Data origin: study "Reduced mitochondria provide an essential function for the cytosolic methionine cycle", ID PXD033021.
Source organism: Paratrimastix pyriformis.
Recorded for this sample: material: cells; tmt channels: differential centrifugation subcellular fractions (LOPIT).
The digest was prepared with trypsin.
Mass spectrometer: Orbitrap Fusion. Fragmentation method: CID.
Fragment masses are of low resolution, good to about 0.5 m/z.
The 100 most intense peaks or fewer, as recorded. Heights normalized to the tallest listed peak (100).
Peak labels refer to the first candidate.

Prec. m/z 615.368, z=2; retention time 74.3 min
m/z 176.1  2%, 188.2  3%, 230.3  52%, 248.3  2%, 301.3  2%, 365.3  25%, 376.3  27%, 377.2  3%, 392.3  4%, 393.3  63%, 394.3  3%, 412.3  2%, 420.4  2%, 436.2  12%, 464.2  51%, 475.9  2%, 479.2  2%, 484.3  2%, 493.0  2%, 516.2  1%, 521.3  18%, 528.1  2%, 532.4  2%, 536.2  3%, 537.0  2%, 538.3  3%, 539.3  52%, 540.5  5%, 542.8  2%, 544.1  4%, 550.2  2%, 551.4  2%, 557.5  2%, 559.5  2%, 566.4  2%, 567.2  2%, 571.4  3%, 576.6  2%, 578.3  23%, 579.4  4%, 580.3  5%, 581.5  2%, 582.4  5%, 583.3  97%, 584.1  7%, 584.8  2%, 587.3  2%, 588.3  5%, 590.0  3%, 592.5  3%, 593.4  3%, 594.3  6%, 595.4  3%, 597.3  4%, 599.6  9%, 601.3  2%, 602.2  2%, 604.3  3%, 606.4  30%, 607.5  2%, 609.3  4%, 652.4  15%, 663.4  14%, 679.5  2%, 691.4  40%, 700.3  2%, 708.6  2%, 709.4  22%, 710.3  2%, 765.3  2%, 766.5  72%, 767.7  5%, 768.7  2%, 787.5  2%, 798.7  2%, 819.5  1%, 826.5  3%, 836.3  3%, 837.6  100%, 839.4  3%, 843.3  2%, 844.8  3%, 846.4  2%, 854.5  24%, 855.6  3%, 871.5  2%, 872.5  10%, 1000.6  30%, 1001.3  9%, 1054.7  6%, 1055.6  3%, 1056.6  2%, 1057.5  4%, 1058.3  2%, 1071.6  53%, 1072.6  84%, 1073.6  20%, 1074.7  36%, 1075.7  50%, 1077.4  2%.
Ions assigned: 376.3 = y1, 539.3 = y2, 652.4 = y3, 709.4 = y4, 766.5 = y5, 837.6 = y6, 393.3 = b1, 464.2 = b2, 521.3 = b3, 578.3 = b4, 691.4 = b5, 854.5 = b6, 365.3 = a1, 436.2 = a2, 663.4 = a5, 826.5 = a6, 606.4 = precursor-H2O^2+, 377.2 = y1 13C, 394.3 = b1 13C, 579.4 = b4 13C, 710.3 = y4 13C, 855.6 = b6 13C
Top hit: [TMT6plex]-YAGGIYK[TMT6plex]
Conf.: 99%
Formula: C53[13C]8H94N10[15N]2O14
Share of listed intensity explained: 49%
Species: Paratrimastix pyriformis
Neutral mass: 1228.721 Da